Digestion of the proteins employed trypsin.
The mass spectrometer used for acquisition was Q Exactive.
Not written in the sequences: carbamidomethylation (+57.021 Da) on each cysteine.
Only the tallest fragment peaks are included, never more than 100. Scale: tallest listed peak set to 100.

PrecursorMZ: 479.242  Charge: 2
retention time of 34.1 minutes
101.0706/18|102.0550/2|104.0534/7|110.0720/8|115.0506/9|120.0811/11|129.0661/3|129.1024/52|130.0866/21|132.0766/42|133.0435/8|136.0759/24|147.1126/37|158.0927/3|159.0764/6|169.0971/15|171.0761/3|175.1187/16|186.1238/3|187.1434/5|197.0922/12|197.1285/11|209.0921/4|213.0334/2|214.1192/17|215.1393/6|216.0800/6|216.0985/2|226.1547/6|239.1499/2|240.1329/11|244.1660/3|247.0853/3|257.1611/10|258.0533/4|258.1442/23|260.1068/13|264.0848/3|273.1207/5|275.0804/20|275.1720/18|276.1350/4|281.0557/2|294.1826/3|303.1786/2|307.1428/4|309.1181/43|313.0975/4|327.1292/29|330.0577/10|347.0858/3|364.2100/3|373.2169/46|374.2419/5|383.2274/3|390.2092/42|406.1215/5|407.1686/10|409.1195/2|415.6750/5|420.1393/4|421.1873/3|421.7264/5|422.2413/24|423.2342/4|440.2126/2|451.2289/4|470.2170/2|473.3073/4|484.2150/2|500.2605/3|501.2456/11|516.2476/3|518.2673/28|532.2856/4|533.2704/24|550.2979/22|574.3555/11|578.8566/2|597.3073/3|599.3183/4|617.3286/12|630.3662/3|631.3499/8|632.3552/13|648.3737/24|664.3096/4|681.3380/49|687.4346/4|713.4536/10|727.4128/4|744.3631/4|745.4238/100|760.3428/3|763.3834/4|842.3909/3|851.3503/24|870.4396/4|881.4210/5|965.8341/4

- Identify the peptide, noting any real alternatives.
  [-17.0265]-QSQLQSQR [near certain]

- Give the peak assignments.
  101.0706 [imm(Q)], 158.0927 [y1-17], 171.0761 [a2], 175.1187 [y1], 303.1786 [y2], 309.1181 [b3-18], 327.1292 [b3], 390.2092 [y3], 440.2126 [b4], 500.2605 [y4-18], 501.2456 [y4-17], 518.2673 [y4], 631.3499 [y5]
Further peaks fit a co-eluting peptide: NCMQFQK [z=2] - 147.1126 [y1], 275.0804 [b2], 275.1720 [y2], 406.1215 [b3], 422.2413 [y3], 550.2979 [y4], 681.3380 [y5]